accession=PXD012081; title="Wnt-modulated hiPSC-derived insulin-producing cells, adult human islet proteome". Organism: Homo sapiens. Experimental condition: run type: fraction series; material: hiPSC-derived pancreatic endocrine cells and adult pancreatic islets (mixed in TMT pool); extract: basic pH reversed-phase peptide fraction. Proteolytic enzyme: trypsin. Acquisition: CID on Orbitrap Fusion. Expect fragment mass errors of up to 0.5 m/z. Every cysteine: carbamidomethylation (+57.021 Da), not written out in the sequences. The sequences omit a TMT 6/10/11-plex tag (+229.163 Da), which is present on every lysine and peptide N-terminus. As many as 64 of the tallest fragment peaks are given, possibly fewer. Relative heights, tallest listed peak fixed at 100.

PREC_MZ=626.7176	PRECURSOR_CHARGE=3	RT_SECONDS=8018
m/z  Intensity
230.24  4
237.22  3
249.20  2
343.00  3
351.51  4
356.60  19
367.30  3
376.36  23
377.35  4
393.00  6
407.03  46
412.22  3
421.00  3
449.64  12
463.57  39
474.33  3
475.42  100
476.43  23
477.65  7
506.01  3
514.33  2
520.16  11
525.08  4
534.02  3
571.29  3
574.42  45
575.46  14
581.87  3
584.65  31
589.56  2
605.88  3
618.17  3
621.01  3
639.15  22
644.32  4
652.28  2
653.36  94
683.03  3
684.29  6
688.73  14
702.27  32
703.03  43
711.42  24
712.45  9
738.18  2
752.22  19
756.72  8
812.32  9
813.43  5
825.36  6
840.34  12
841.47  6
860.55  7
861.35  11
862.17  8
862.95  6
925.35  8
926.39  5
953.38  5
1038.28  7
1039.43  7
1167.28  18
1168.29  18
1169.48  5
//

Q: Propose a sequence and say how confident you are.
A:
1. HFGLQILEHVVK [0.99]

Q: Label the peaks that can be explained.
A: 356.60 [y(7)^3 or y(4)^2]; 367.30 [b(1)]; 376.36 [y(1)]; 377.35 [y(1) isotope]; 407.03 [b(5)^2]; 463.57 [b(6)^2]; 475.42 [y(2)]; 476.43 [y(2) isotope]; 514.33 [b(2)]; 520.16 [b(7)^2]; 534.02 [y(7)^2]; 571.29 [b(3)]; 574.42 [y(3)]; 575.46 [y(3) isotope]; 584.65 [b(8)^2]; 653.36 [b(9)^2]; 683.03 [y(10)^2]; 684.29 [b(4)]; 702.27 [b(10)^2]; 711.42 [y(4)]; 712.45 [y(4) isotope]; 752.22 [b(11)^2]; 756.72 [y(11)^2]; 812.32 [b(5)]; 813.43 [b(5) isotope]; 840.34 [y(5)]; 841.47 [y(5) isotope]; 925.35 [b(6)]; 926.39 [b(6) isotope]; 953.38 [y(6)]

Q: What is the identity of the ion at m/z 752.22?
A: Peak at m/z 752.22, assigned b(11)^2: the first 11 residues (HFGLQILEHVV), charge 2+.

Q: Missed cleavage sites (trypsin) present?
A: It has none.

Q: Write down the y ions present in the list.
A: y1, y2, y3, y4, y5, y6, y7, y10 and y11.